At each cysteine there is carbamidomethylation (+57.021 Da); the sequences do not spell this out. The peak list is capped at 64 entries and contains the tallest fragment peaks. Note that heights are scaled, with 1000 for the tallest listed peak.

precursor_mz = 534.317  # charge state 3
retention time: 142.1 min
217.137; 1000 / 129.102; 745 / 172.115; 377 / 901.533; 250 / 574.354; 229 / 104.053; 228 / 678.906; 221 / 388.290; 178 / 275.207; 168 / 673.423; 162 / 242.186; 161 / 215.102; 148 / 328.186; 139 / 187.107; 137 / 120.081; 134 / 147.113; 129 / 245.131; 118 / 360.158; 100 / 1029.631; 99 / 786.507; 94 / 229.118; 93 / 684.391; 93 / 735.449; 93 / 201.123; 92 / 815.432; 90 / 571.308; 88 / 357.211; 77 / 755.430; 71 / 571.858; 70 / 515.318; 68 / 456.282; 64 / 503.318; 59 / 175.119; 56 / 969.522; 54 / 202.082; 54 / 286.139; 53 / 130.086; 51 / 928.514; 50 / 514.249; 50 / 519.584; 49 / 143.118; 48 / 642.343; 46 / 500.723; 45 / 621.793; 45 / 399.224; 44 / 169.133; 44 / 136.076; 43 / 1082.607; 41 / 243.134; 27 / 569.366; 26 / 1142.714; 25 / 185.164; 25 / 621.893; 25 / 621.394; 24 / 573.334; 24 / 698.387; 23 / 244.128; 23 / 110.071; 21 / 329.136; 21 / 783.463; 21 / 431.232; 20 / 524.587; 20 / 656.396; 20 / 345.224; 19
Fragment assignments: y(1) +K at 147.113, y(2) +K at 275.207, y(3) +I at 388.290, y(4) +D at 503.318, y(5) +A at 574.354, y(6) +V at 673.423, y(7) +I at 786.507, y(8) +D at 901.533, y(9) +K at 1029.631, y(9)^2 at 515.318, y(10) +L at 1142.714, y(10)^2 at 571.858, y(11)^2 +V at 621.394, y(12)^2 +D at 678.906, y(13)^2 +I at 735.449, b(2) +MI at 245.131, b(3) +D at 360.158, b(7) at 815.432, b(8) +I at 928.514, y(1)-18 at 129.102, y(1)-17 at 130.086, y(6)-17 at 656.396, a(2) at 217.137, int(DV-28) at 187.107, int(ID-28) at 201.123, int(DV) at 215.102, int(ID) at 229.118, int(LK) at 242.186, int(KD) at 244.128, int(VAD) at 286.139, int(IDV) at 328.186, int(LKD) at 357.211, int(DIVA) at 399.224, int(DVLK) at 456.282, immonium M at 104.053, y(11)^2 iso1 at 621.893
Possible identities:
* MIDVLKDIVADIKK (0.99)
Formula: C72H129N17O21S; Matched intensity: 77%; Bonds covered: 13 of 13; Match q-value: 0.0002; Neutral mass: 1599.929 Da

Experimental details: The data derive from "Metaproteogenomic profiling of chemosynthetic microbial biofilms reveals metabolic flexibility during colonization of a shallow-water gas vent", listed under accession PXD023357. Experimental condition: organism: microbial mat metagenome (Epsilon- and Gammaproteobacteria); material: filamentous microbial biofilm; setting: shallow-water marine gas vent, about 3 m depth; extract: total protein, Laemmli buffer and urea, in-gel trypsin digest; method: label-free nanoLC-MS/MS, C18, Q Exactive HF, data-dependent acquisition. Digestion of the proteins employed trypsin.